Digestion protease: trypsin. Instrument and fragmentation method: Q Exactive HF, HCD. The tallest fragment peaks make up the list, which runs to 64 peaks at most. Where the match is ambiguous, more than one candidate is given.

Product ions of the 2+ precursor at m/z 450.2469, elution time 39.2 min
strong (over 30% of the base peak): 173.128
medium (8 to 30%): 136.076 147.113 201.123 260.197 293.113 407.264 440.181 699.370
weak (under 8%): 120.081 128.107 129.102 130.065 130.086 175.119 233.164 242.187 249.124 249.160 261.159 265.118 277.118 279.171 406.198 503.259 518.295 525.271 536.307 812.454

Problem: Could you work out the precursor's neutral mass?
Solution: 898.479 Da, the result of (m/z minus 1.00728) times 2.

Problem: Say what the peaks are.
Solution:
Imm-F: 120.08
y1-H2O: 129.10
y1-NH3: 130.09
Imm-Y: 136.08
y1: 147.11
a2: 173.13
b2: 201.12
int. FI-CO: 233.16
y2-H2O: 242.19
int. EF-CO: 249.12
y2: 260.20
int. FI: 261.16
int. YE-CO: 265.12
int. EF: 277.12
int. YE: 293.11
int. LYE: 406.20
y3: 407.26
int. YEF: 440.18
y4-H2O: 518.30
y4: 536.31
y5: 699.37
y6: 812.45

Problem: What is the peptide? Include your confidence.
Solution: SLYEFIK
Confidence: very strong
Lower-ranked matches: -